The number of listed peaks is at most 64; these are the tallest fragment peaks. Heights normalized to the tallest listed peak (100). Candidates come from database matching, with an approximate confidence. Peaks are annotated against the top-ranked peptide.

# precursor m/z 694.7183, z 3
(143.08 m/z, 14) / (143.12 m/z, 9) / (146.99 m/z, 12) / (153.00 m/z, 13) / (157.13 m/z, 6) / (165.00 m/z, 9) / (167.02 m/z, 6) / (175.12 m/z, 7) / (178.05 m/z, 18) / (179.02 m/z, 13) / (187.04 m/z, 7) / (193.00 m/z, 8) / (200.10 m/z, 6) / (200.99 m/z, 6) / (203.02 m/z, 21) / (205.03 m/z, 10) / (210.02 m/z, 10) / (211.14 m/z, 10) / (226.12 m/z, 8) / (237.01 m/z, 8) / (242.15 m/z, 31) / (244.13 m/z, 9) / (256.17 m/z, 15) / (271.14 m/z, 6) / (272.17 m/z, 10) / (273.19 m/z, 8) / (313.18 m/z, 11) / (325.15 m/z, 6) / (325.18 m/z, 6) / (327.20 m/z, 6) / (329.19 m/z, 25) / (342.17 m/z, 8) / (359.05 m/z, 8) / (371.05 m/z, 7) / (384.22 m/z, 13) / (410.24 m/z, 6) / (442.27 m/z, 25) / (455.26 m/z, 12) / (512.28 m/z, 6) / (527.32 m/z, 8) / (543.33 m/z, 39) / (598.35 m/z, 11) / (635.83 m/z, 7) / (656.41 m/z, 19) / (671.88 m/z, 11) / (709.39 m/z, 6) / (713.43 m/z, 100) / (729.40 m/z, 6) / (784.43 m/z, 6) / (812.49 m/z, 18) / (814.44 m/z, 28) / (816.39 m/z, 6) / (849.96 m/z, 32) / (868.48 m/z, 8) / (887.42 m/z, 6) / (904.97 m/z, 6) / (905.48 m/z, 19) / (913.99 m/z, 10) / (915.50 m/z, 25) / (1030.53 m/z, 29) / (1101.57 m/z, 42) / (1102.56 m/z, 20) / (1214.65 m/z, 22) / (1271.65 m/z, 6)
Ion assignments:
143.08  b2
175.12  y1
200.10  QA internal
242.15  LQ internal
244.13  DK internal
256.17  b3
272.17  y2
313.18  ALQ internal
329.19  y3
384.22  b4
442.27  y4
455.26  b5
512.28  b6
543.33  y5
635.83  b13^2
656.41  y6
671.88  y13^2
713.43  y7
729.40  y14^2
812.49  y8
814.44  y16^2
849.96  y17^2
868.48  b9
905.48  y18-NH3^2
913.99  y18^2
915.50  y9
1030.53  y10
1101.57  y11
1214.65  y12
Proposed peptide: AALQAGIDKLADCVGLTLGPR
Chance of being right: 99%
Precursor mass error: +1.3 ppm
Matched intensity: 66%
Precursor neutral mass: 2081.133 Da
Residues the ladder does not order: none

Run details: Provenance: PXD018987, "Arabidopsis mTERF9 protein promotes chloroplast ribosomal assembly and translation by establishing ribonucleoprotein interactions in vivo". Organism of origin: Arabidopsis thaliana. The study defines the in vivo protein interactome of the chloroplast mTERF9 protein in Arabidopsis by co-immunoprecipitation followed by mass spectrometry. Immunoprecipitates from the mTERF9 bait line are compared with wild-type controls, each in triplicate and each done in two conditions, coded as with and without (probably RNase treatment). Proteolytic enzyme: trypsin. The data come from Q Exactive.